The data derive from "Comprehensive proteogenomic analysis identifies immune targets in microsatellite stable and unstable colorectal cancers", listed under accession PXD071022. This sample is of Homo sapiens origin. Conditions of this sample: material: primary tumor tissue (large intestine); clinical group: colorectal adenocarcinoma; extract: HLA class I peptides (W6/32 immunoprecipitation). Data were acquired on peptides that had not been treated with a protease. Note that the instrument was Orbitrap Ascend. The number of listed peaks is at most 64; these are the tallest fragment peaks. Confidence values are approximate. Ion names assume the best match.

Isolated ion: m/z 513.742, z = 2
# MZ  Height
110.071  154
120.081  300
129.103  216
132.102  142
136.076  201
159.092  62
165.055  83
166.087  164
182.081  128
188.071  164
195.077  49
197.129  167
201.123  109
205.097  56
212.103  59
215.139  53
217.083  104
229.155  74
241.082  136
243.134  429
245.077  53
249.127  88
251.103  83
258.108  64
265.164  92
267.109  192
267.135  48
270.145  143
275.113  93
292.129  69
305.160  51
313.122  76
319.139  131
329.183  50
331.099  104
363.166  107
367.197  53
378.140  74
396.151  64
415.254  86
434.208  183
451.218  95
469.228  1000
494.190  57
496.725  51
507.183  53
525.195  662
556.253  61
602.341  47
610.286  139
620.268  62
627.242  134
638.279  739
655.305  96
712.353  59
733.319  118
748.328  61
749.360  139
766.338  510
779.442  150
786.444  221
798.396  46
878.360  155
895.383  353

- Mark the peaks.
  m/z 110.071: imm(H)
m/z 132.102: y1
m/z 243.134: y2-H2O
m/z 267.109: b2
m/z 378.140: b3-H2O
m/z 396.151: b3
m/z 507.183: b4-H2O
m/z 525.195: b4
m/z 610.286: a5
m/z 620.268: b5-H2O
m/z 638.279: b5
m/z 748.328: b6-H2O
m/z 766.338: b6
m/z 878.360: b7-NH3
m/z 895.383: b7

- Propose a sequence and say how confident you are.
  HEEEIQEL
Estimated confidence: 99%

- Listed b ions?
  b2, b3, b4, b5, b6 and b7.

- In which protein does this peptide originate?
  Vimentin (VIM, P08670), residues 238 to 245.